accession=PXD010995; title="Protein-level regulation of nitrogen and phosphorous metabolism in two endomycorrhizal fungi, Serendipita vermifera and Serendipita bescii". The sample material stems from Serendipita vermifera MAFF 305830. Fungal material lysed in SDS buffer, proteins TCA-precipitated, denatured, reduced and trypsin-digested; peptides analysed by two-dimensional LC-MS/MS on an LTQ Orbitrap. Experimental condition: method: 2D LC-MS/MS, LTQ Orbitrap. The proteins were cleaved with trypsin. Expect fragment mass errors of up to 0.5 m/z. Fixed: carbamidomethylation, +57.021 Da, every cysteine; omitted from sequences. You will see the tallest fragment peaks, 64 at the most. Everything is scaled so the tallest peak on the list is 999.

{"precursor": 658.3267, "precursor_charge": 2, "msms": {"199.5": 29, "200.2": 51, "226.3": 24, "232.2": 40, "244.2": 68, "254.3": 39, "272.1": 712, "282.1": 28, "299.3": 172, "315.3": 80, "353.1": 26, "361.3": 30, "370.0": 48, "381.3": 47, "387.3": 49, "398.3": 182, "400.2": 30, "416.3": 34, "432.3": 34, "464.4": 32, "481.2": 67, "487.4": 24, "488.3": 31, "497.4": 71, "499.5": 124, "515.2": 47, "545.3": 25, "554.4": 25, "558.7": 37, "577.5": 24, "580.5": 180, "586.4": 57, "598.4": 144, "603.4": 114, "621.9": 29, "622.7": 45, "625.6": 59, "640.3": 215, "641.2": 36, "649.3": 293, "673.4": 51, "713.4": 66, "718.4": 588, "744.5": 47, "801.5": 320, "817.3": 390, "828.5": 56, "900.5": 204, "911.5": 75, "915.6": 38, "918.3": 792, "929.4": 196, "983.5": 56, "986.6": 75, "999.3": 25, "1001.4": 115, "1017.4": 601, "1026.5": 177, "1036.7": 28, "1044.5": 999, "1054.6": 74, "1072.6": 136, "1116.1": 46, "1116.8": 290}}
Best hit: AQVVTVDDTDPR
Assignment confidence: 99%
Alternatives: none close
Modifications: none; Elemental formula: C54H90N16O22; Calculated mass: 1314.6416 Da; Error: -2.1 ppm; Cleavages seen: 9 of 11; Organism: Serendipita vermifera; Neutral mass: 1314.639 Da; Peptide ends: one end was not made by the enzyme; Order taken from the database: A1-Q2, P11-R12
Assigned peaks: 200.2 (b_2) | 254.3 (y_2-H2O) | 272.1 (y_2) | 282.1 (b_3-NH3) | 299.3 (b_3) | 381.3 (b_4-NH3) | 387.3 (y_3) | 398.3 (b_4) | 481.2 (b_5-H2O) | 488.3 (y_4) | 499.5 (b_5) | 580.5 (b_6-H2O) | 598.4 (b_6) | 603.4 (y_5) | 649.3 (p-H2O(2+)) | 713.4 (b_7) | 718.4 (y_6) | 817.3 (y_7) | 828.5 (b_8) | 900.5 (y_8-H2O) | 911.5 (b_9-H2O) | 918.3 (y_8) | 929.4 (b_9) | 1017.4 (y_9) | 1026.5 (b_10-H2O) | 1044.5 (b_10) | 1116.8 (y_10)